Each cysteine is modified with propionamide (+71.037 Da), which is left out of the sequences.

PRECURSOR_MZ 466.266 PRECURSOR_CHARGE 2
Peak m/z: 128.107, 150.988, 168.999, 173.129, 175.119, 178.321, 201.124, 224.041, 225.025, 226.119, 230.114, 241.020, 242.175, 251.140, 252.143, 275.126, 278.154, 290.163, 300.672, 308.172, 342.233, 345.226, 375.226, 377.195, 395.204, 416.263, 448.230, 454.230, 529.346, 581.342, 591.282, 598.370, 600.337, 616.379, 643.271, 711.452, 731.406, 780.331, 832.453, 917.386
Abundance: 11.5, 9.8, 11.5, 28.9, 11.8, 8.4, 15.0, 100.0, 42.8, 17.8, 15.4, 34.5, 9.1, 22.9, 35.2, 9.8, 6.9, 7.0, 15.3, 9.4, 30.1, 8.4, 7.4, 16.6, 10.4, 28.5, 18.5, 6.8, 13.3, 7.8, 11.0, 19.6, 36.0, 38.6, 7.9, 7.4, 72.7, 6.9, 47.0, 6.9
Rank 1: VTDSLAVAR (secure)
Modified residues: none | Calculated mass: 930.5134 Da | Intensity explained: 34% | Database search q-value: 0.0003
Assignments: 731.406 y7; 832.453 y8; 616.379 y6; 173.129 a2; 416.263 y4; 598.370 y6-H2O; 201.124 b2; 529.346 y5; 175.119 y1; 345.226 y3

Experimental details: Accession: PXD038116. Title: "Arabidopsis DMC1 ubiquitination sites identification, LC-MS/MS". Experimental condition: organism: Arabidopsis thaliana; material: recombinant DMC1 protein purified from Escherichia coli; treatment: in vitro ubiquitination assay. Digestion was done with trypsin. Tandem mass spectra were obtained on Orbitrap Fusion Lumos.